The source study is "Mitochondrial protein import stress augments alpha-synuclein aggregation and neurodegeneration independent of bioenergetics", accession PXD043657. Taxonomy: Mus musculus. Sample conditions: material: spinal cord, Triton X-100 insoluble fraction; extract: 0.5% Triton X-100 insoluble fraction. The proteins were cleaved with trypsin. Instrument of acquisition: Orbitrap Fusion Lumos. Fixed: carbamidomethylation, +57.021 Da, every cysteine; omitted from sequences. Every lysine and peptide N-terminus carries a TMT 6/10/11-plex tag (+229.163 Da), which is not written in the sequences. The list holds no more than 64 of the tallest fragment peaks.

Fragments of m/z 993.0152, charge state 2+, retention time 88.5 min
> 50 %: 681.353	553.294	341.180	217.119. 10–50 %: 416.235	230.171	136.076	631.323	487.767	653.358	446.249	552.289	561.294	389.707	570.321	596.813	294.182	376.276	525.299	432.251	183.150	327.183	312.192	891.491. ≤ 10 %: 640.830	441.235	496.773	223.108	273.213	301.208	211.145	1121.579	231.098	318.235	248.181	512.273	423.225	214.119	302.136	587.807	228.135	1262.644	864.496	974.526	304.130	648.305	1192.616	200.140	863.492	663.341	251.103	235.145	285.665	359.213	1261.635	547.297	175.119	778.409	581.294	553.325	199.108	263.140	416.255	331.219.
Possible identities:
#1 ADHQPLTEASYVNLPT [0.99]
Elemental formula: C85[13C]4H138N21[15N]O29; Calculated monoisotopic mass: 1984.0105 Da; Backbone bonds with an ion: 9 of 15; Taxon: Mus musculus; Neutral mass: 1984.016 Da; Stretches of unproven order: T7-E8, S10-L14, P15-T16
Marked peaks:
- 217.119: y2
- 301.208: b1
- 416.235: b2
- 553.294: b3
- 681.353: b4
- 778.409: b5
- 891.491: b6
- 1121.579: b8
- 561.294: b8²⁺
- 1192.616: b9
- 596.813: b9²⁺
- 199.108: y2-H2O
- 312.192: y3-H2O
- 663.341: b4-H2O
- 974.526: b7-H2O
- 552.289: b8-H2O²⁺
- 587.807: b9-H2O²⁺
- 1261.635: b10-H2O
- 631.323: b10-H2O²⁺
- 273.213: a1
- 525.299: a3
- 653.358: a4
- 863.492: a6
- 183.150: int. PL-CO
- 200.140: int. NL-CO
- 211.145: int. PL
- 214.119: int. VN
- 223.108: int. SY-CO
- 228.135: int. NL
- 231.098: int. TE
- 235.145: int. YV-CO
- 251.103: int. SY
- 263.140: int. YV
- 302.136: int. TEA
- 441.235: int. PLTE
- 512.273: int. PLTEA
- 136.076: immonium Y
- 230.171: tag ion
- 864.496: a6 13C
- 1262.644: b10-H2O 13C